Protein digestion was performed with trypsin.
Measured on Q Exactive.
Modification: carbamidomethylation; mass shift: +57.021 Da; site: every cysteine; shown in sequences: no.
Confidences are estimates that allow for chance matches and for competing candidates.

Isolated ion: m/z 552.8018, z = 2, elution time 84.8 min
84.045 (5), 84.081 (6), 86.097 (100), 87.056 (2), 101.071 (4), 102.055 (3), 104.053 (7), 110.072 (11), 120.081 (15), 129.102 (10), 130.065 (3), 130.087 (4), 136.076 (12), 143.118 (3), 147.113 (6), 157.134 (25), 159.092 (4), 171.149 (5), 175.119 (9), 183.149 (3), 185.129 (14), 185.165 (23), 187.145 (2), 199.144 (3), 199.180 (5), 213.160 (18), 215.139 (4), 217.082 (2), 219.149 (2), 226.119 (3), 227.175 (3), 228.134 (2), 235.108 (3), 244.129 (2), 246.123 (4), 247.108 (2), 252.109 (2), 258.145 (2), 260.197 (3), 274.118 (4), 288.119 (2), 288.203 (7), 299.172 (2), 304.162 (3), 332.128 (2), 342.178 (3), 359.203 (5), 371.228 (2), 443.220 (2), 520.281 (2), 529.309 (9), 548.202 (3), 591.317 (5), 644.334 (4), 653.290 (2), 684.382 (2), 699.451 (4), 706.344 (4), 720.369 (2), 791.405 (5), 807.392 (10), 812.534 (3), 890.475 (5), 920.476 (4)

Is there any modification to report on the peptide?
No modifications to list.

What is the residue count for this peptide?
It contains 10 residues.

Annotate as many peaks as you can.
147.113 (y1 +K) | 260.197 (y2 +I) | 520.281 (y4 +ME) | 591.317 (y5 +A) | 706.344 (y6 +D) | 807.392 (y7 +T) | 920.476 (y8 +I) | 185.129 (b2 +AL) | 129.102 (y1-H2O) | 130.087 (y1-NH3) | 371.228 (y3-H2O) | 157.134 (a2) | 187.145 (int IT-CO) | 199.180 (int LI-CO) | 215.139 (int IT) | 217.082 (int TD) | 227.175 (int LI) | 288.119 (int TDA) | 332.128 (int AME) | 84.045 (imm(E-H2O)) | 84.081 (imm(K-NH3)) | 86.097 (imm(L/I)) | 102.055 (imm(E)) | 104.053 (imm(M))

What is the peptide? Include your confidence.
ALITDAMEIK
Match probability: 0.99
Close rivals: none

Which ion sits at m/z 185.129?
Ion b2 is the peak at m/z 185.129: the first 2 residues (AL), charge 1+.

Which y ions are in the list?
y1, y2, y4, y5, y6, y7 and y8.

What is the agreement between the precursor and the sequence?
The m/z calculates to 552.8021, so the error is -0.5 ppm.